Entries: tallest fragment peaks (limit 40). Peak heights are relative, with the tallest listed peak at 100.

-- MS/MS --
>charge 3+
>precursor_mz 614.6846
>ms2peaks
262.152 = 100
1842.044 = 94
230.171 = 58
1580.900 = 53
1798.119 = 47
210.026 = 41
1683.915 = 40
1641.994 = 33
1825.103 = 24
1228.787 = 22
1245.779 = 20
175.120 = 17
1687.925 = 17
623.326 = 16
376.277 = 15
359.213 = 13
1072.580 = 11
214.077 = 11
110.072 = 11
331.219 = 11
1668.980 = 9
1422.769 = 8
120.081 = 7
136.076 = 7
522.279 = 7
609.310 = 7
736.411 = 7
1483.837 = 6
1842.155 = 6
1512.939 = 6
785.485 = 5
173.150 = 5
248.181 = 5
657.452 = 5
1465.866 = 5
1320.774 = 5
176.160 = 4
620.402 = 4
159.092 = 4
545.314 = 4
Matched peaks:
mz,ion
175.120,y1 +R
262.152,y2 +S
1320.774,y10
1483.837,y11 +Y
359.213,b1 +(tmt)-E
522.279,b2 +Y
623.326,b3 +T
736.411,b4 +L
1465.866,b9
1580.900,b10 +D
545.314,y8-NH3 2+
331.219,a1
1842.044,precursor
136.076,imm Y
230.171,intact tag
Best match: (tmt)-EYTLTSALK(tmt)DSR
Assignment confidence: 99%
Elemental formula: C75[13C]8H138N18[15N]2O26 | Theoretical neutral mass: 1841.0300 Da | Mass error: +1.1 ppm | Matched intensity: 52% | Backbone bonds with an ion: 7 of 11 | Observed mass: 1841.032 Da

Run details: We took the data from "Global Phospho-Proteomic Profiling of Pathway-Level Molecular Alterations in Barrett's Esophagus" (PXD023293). The sample derives from Homo sapiens. Digest: trypsin. Instrument | Q Exactive HF-X. Multiply charged fragments may be listed at their singly charged m/z, since the data were charge-deconvoluted.